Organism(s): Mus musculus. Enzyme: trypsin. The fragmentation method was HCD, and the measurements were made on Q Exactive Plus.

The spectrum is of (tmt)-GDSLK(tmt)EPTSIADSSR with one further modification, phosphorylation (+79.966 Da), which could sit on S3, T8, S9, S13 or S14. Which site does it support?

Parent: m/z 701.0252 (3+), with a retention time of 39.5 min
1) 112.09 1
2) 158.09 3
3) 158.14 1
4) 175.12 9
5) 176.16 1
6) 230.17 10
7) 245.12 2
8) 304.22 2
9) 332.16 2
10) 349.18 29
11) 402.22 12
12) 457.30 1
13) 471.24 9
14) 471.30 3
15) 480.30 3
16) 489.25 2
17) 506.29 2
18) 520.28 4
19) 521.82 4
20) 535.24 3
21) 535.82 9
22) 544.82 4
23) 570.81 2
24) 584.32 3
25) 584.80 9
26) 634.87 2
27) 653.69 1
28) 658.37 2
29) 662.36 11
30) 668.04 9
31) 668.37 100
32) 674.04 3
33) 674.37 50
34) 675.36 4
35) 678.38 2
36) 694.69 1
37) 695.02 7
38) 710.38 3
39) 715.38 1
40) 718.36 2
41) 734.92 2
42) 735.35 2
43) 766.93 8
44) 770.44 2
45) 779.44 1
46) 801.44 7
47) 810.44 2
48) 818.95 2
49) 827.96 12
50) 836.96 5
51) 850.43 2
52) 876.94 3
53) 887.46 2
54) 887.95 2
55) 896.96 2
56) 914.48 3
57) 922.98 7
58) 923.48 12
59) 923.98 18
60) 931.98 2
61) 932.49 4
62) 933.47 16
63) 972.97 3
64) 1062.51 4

The position is S3, as in (tmt)-GDS(ph)LK(tmt)EPTSIADSSR. The ion evidence from b6++ at 584.80, y12++ at 766.93 and y9 at 933.47 matches a modified S3 and not a modification on T8. The assignment to S3 agrees with b6++ at 584.80, y12++ at 766.93 and y9 at 933.47, while the assignment to S9 does not. On the basis of y3 at 349.18, b6++ at 584.80 and y9 at 933.47, the site that fits is S3, not S13.

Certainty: 99%
Peak labels: 668.37 -> p-H3PO4+++; 349.18 -> y3; 933.47 -> y9; 402.22 -> b2; 827.96 -> b12-H3PO4++; 230.17 -> intact tag; 535.82 -> b6-H3PO4++; 584.80 -> b6++; 175.12 -> y1; 471.24 -> b3-H3PO4; 766.93 -> y12++; 801.44 -> y13-H3PO4++; 695.02 -> p-H2O+++; 520.28 -> b5++; 1062.51 -> y10; 710.38 -> y11++; 876.94 -> b12++; 584.32 -> b4-H3PO4; 158.09 -> y1-NH3; 471.30 -> b5-H3PO4++; 535.24 -> y5; 678.38 -> b9-H3PO4++; 734.92 -> b10-H3PO4++; 245.12 -> y2-NH3; 850.43 -> y13++; 332.16 -> y3-NH3; 770.44 -> b11-H3PO4++; 718.36 -> b9-H2O++; 634.87 -> b8-H3PO4++; 112.09 -> imm(R-NH3)